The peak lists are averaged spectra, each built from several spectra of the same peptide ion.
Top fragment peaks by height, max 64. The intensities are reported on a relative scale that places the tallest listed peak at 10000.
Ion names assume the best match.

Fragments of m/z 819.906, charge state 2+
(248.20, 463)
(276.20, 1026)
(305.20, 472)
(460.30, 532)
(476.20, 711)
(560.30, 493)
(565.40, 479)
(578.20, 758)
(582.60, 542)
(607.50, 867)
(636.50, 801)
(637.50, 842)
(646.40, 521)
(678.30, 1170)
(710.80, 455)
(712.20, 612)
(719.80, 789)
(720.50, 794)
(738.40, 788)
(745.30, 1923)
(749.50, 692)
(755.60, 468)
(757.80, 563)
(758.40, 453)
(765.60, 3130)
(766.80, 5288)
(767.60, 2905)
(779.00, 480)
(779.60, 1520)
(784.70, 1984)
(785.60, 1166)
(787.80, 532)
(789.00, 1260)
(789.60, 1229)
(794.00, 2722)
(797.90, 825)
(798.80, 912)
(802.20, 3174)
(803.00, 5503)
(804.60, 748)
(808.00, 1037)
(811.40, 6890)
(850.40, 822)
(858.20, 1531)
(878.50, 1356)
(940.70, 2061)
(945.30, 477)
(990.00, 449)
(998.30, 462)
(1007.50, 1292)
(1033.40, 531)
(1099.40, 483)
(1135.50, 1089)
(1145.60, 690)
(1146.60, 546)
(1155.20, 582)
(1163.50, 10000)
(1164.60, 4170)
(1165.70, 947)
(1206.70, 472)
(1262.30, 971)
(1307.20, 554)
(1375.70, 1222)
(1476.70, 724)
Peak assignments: 1163.50 = y11, 1164.60 = y11 isotope, 784.70 = y14++, 637.50 = y12-H2O++, 850.40 = y8, 636.50 = y6, 719.80 = y13++, 476.20 = b4, 749.50 = y7, 1145.60 = y11-H2O, 565.40 = y5, 305.20 = y3
Candidates:
  AEFQPTDTLAM[Oxidation]LSAK, 99%
Formula: C71H115N17O25S | Backbone bonds with an ion: 8 of 14

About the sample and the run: The biological material was derived from Schizosaccharomyces pombe. Precursor fragmentation: CID. Fragment tolerance: 0.5 m/z.